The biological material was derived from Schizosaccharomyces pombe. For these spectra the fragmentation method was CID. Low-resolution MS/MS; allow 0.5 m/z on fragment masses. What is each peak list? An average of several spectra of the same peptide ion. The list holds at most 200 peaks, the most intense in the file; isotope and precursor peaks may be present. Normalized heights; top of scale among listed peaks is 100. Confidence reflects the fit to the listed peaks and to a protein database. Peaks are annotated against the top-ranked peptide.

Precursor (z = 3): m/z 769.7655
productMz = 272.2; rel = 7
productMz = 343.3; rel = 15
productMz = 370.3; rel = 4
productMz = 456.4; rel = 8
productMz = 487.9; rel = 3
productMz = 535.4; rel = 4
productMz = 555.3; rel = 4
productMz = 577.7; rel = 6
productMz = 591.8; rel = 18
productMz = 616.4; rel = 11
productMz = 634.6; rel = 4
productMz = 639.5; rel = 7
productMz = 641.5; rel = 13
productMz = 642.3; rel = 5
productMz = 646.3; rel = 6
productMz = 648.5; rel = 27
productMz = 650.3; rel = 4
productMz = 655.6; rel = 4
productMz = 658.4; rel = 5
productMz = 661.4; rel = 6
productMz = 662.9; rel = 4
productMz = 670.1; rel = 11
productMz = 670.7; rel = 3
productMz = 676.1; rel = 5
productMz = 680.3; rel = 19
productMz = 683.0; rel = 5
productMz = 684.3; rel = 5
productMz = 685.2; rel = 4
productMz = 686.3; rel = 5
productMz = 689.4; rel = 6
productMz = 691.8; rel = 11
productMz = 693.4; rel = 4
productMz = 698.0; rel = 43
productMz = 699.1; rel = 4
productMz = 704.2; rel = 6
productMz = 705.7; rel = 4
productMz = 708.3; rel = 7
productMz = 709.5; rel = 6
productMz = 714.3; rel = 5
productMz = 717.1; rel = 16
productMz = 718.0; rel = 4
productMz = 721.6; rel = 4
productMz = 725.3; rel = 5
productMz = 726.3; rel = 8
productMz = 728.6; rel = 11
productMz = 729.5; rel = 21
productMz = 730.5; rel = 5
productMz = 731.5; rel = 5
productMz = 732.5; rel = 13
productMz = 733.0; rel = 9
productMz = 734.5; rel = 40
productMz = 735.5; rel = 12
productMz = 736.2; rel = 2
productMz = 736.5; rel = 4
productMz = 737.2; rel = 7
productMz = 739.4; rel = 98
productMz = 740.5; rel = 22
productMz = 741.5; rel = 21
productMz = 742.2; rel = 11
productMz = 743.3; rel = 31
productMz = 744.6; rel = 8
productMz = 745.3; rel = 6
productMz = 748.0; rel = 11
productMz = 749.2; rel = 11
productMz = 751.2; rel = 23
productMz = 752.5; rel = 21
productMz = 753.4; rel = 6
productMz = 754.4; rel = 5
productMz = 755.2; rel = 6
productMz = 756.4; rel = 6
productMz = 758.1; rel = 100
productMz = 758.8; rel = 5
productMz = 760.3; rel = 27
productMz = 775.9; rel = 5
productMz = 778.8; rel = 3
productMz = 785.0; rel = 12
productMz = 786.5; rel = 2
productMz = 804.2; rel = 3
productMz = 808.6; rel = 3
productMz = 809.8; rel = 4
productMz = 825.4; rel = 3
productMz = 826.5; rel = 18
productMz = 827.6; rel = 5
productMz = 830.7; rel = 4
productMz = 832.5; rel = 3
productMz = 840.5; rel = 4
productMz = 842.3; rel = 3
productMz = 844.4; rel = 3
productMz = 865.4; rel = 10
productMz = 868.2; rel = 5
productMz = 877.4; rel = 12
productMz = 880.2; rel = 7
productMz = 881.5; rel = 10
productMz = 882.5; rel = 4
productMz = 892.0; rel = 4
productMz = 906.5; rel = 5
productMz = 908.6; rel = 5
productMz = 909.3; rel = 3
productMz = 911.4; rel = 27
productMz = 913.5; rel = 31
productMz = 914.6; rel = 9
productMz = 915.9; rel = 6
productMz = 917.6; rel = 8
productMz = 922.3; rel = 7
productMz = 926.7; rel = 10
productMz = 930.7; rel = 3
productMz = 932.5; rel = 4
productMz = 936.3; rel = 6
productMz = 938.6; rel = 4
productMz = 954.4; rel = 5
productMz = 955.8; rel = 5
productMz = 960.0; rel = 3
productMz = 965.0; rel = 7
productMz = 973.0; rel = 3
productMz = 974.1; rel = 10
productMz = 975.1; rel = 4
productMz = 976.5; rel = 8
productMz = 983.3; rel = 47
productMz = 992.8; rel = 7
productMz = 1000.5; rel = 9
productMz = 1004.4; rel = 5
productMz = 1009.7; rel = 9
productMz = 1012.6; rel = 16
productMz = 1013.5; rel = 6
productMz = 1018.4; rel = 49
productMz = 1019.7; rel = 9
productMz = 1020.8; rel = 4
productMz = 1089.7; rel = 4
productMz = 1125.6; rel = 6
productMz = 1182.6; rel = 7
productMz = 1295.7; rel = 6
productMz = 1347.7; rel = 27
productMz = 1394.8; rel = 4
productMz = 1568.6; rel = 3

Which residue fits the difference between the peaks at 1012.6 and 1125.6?
They sit 113.0 apart, and that matches leucine or isoleucine (L/I) (residue mass 113.1).

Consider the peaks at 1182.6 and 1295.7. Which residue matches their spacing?
The difference is 113.1, which corresponds to leucine or isoleucine (L/I), residue mass 113.1.

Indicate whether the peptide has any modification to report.
No.

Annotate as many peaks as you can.
272.2 [y2+] | 343.3 [y3+] | 456.4 [y4+] | 555.3 [y5+] | 739.4 [y7+] | 826.5 [y8+] | 913.5 [y9+] | 1012.6 [y10+] | 1125.6 [y11+] | 670.1 [y13++] | 832.5 [b8+] | 1182.6 [b11+] | 591.8 [b11++] | 1295.7 [b12+] | 648.5 [b12++] | 1394.8 [b13+] | 698.0 [b13++] | 785.0 [b15++] | 877.4 [b17++] | 926.7 [b18++] | 983.3 [b19++] | 1018.4 [b20++] | 729.5 [y14-H2O++] | 732.5 [b14-H2O++] | 917.6 [b18-H2O++] | 974.1 [b19-H2O++] | 1009.7 [b20-H2O++] | 740.5 [y7+ 13C] | 827.6 [y8+ 13C] | 914.6 [y9+ 13C] | 1013.5 [y10+ 13C]

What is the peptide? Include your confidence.
- YIINAGLSHNVIVSSPSVLAPR	confident, 99%